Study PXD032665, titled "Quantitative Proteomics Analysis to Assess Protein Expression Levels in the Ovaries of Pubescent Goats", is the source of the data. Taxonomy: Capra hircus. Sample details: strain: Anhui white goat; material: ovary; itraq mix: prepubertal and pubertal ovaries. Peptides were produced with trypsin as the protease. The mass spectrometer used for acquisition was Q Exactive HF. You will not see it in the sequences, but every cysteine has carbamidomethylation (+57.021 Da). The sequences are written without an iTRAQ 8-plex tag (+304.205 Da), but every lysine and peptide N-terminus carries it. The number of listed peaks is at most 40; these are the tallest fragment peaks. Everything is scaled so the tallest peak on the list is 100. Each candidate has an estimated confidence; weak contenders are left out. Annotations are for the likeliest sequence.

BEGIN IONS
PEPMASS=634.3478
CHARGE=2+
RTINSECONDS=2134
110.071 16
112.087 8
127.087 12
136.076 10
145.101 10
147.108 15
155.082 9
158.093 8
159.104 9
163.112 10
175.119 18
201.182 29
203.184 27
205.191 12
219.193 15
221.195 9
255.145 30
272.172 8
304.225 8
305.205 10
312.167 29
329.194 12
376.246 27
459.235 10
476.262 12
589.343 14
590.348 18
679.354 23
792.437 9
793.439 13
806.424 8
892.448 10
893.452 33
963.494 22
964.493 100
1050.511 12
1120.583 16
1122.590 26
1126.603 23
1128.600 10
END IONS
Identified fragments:
mz,ion
112.087,imm(R-NH3)
158.093,y1-NH3
175.119,y1
255.145,y2-NH3
272.172,y2
312.167,y3-NH3
329.194,y3
376.246,b1
459.235,y4-NH3
476.262,y4
589.343,y5
679.354,b4
792.437,b5
892.448,y8
What it could be:
1) ASSELFGPR [confident]
Formula: C49[13C]7H90N15[15N]O17; Mass error: -5.1 ppm; Intensity explained: 31%; Bond coverage: 6 of 8; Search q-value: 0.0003